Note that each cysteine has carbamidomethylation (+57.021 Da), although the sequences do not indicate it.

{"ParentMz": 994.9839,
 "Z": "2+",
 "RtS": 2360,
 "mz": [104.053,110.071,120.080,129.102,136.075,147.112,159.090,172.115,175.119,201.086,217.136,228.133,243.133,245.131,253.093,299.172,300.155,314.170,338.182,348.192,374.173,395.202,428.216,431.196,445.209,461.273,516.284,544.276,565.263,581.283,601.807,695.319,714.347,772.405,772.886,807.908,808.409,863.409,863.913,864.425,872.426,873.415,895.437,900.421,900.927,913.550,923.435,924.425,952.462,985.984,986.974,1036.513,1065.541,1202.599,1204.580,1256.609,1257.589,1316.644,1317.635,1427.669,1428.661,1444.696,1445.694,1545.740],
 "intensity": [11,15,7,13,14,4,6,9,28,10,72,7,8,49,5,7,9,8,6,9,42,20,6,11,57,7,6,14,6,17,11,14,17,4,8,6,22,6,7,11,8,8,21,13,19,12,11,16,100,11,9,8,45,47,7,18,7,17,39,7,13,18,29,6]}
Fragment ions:
104.05 → imm(M)
110.07 → imm(H)
136.08 → imm(Y)
159.09 → imm(W)
175.12 → y1
201.09 → internal-EA
217.14 → a2
228.13 → internal-VQ
243.13 → internal-IE
245.13 → b2
253.09 → internal-N[Deamidated]H
299.17 → internal-AVQ
300.16 → internal-EAV
314.17 → internal-IEA
338.18 → y2
374.17 → b3
395.20 → y3
428.22 → internal-EAVQ
445.21 → b4
516.28 → a5
544.28 → b5
581.28 → y4
601.81 → y10++
695.32 → y5
714.35 → y12-H2O++
772.89 → y13++
808.41 → y6
863.91 → y15-H2O++
895.44 → y7
924.43 → b8
952.46 → y8
985.98 → precursor-H2O++
1065.54 → y9
1202.60 → y10
1317.64 → y11
1427.67 → y12-H2O
1428.66 → y12-NH3
1445.69 → y12
Peptide call: MIEAVQN[Deamidated]HIGSLNWGYR
Confidence in the match: about even, 60%
Other contenders: MIEAVQ[Deamidated]NHIGSLNWGYR [less likely, 30%]; MIEAVQNHIGSLNWGYR selected as M+1 [less likely, 5%]
Protein: Thioredoxin reductase 1, cytoplasmic (TXNRD1, Q16881)
Organism: Homo sapiens
Measured neutral mass: 1987.953 Da

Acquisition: The sample derives from Homo sapiens. Conditions of this sample: run type: fraction series; strain: HCCLM3; material: cells; health: hepatocellular carcinoma; method: Q Exactive, data-dependent LC-MS/MS. The peptide ions were fragmented by HCD.